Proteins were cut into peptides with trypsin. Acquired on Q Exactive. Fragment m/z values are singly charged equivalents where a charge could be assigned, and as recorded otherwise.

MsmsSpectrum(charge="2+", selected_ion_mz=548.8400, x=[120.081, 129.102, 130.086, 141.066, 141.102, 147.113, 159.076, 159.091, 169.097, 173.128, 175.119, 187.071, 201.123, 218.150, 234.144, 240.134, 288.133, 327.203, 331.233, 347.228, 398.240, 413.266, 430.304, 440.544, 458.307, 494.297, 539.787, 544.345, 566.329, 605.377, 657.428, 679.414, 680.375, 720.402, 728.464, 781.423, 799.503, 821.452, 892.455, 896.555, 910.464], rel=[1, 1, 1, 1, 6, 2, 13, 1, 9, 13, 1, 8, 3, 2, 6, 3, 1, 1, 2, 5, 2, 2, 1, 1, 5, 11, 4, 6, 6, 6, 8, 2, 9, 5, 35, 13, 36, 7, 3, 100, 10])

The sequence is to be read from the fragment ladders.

With m/z 548.8400 and charge 2+, the precursor has a neutral mass of 1095.665 Da.

With water plus a proton (19.018) as the starting point, the y ladder from the C-terminus reads:
y1 147.113: +128.095 = K
y2 218.150: +71.037 = A
y3 331.233: +113.083 = L/I
y4 430.304: +99.071 = V
y5 544.345: +114.041 = N
y6 657.428: +113.083 = L/I
y7 728.464: +71.036 = A
y8 799.503: +71.039 = A
y9 896.555: +97.052 = P
What remains between the final y ion and the whole peptide (MH+)? 200.12 = a mass that would fit L/I + S, or T + V

That gives [200.12 Da]PAALNVLAK; these steps do not settle the rest. Mass does not tell L from I, so L stands for either.

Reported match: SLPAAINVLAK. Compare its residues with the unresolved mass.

- SL: calculated 200.116, observed 200.12
The whole peptide comes to 1095.665 Da, against 1095.665 measured.

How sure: 0.99
Fragment assignments:
147.113 → y1
218.150 → y2
331.233 → y3
430.304 → y4
544.345 → y5
657.428 → y6
728.464 → y7
799.503 → y8
896.555 → y9
201.123 → b2
129.102 → y1-18
130.086 → y1-17
173.128 → a2
141.102 → PA-28 internal
169.097 → PA internal
240.134 → PAA internal
327.203 → INV internal
398.240 → AINV internal
566.329 → PAAINV internal